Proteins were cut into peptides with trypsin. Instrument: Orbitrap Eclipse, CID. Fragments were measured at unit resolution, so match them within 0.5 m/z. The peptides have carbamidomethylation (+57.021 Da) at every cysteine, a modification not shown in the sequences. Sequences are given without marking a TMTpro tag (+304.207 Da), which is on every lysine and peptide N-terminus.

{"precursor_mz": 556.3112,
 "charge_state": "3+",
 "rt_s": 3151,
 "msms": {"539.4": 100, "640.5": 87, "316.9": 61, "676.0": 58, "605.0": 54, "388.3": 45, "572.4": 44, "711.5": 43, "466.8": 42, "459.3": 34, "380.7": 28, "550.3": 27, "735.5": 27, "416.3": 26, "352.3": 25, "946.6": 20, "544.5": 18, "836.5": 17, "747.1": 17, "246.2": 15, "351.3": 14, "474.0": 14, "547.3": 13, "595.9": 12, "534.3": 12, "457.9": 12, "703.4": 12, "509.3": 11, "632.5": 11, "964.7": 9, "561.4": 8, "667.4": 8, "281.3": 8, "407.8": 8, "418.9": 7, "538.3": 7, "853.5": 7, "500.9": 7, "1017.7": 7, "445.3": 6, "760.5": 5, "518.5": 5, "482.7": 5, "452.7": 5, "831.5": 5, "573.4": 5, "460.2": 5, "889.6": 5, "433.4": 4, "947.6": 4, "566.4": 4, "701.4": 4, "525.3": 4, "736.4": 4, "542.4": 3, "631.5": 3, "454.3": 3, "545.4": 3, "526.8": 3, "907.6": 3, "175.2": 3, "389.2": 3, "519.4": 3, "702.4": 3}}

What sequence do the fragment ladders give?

The neutral mass of the precursor (m/z 556.3112, 3+) is 1665.912 Da.

y ladder as read from the C-terminus, with water plus a proton (19.018) as the base:
y1 175.2: +156.2 = R
y2 246.2: +71.0 = A
y4 388.3: +142.1 = a gap consistent with A + A
y5 459.3: +71.0 = A
y6 572.4: +113.1 = L/I
y7 735.5: +163.1 = Y
y8 836.5: +101.0 = T
y9 907.6: +71.1 = A
y10 964.7: +57.1 = G
From: last y ion; to: whole peptide (MH+); difference: 702.2 = a gap (residues unknown)

Take a proton (1.007) as the start and read the b series from the N-terminus:
b1 433.4: +432.4 = Q with the terminal +304.21
b2 561.4: +128.0 = Q
b3 632.5: +71.1 = A
b4 703.4: +70.9 = A
b5 760.5: +57.1 = G
b6 831.5: +71.0 = A

Reading, N- to C-terminus: QQAAGATYLA[142.1 Da]AR (unresolved stretches are given as masses). Read L as L or I.

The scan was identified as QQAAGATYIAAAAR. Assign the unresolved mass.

Gap 142.1 -> AA (142.074)
Calculated mass 1665.912 Da; observed 1665.912 Da.

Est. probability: 0.99
Explained peaks:
ion	m/z
y1	175.2
y2	246.2
b3++	316.9
b4++	352.3
y4	388.3
y4 isotope	389.2
b6++	416.3
y8++	418.9
b1	433.4
y9++	454.3
b7-H2O++	457.9
y5	459.3
y5 isotope	460.2
b7++	466.8
y10-H2O++	474.0
y10++	482.7
y11-H2O++	509.3
y11++	518.5
b8-H2O++	539.4
precursor-H2O+++	550.3
b2	561.4
y6	572.4
y6 isotope	573.4
b9-H2O++	595.9
b9++	605.0
b10-H2O++	631.5
b3	632.5
b10++	640.5
b11++	676.0
b4	703.4
b12++	711.5
y7	735.5
y7 isotope	736.4
b13++	747.1
b5	760.5
b6	831.5
y8	836.5
y9	907.6
y10	964.7